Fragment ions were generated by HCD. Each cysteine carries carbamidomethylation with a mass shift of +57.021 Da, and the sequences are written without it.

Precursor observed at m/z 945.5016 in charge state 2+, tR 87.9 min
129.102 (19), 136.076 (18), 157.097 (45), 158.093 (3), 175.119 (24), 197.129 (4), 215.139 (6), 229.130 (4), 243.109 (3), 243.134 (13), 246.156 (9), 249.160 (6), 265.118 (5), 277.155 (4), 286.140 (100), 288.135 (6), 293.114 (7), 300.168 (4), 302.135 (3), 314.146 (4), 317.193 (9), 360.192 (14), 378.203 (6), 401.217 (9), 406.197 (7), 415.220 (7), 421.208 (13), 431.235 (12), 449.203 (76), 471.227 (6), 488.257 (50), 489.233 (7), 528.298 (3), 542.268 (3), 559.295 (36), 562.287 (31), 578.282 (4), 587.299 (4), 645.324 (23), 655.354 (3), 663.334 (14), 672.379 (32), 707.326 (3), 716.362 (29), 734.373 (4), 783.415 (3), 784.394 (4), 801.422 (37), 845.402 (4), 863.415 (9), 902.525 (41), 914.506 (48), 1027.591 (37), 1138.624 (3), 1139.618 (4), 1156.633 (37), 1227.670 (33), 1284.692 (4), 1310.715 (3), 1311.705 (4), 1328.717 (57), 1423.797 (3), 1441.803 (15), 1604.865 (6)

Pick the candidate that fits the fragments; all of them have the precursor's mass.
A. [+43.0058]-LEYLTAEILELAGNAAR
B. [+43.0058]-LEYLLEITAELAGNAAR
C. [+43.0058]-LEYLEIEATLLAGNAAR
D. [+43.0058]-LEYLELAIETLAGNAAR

[+43.0058]-LEYLTAEILELAGNAAR, choice A.

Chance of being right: 99%
Labelled peaks: 175.119 = y1, 246.156 = y2, 317.193 = y3, 431.235 = y4, 488.257 = y5, 559.295 = y6, 672.379 = y7, 801.422 = y8, 401.217 = y8 2+, 914.506 = y9, 1027.591 = y10, 1156.633 = y11, 1227.670 = y12, 1328.717 = y13, 1441.803 = y14, 1604.865 = y15, 157.097 = b1, 286.140 = b2, 449.203 = b3, 562.287 = b4, 663.334 = b5, 734.373 = b6, 863.415 = b7, 158.093 = y1-NH3, 229.130 = y2-NH3, 300.168 = y3-NH3, 471.227 = y5-NH3, 542.268 = y6-NH3, 655.354 = y7-NH3, 783.415 = y8-H2O, 784.394 = y8-NH3, 1138.624 = y11-H2O, 1310.715 = y13-H2O, 1423.797 = y14-H2O, 645.324 = b5-H2O, 716.362 = b6-H2O, 845.402 = b7-H2O, 129.102 = a1, 421.208 = a3, 197.129 = LT-H2O internal, 215.139 = LT internal, 243.109 = AGN internal, 243.134 = EI internal, 249.160 = YL-CO internal, 265.118 = EY-CO internal, 277.155 = YL internal, 293.114 = EY internal, 302.135 = TAE internal, 314.146 = AGNA internal, 360.192 = YLT-H2O internal, 378.203 = YLT internal, 406.197 = EYL internal, 415.220 = LTAE internal, 136.076 = immonium Y, 1139.618 = y11-H2O iso1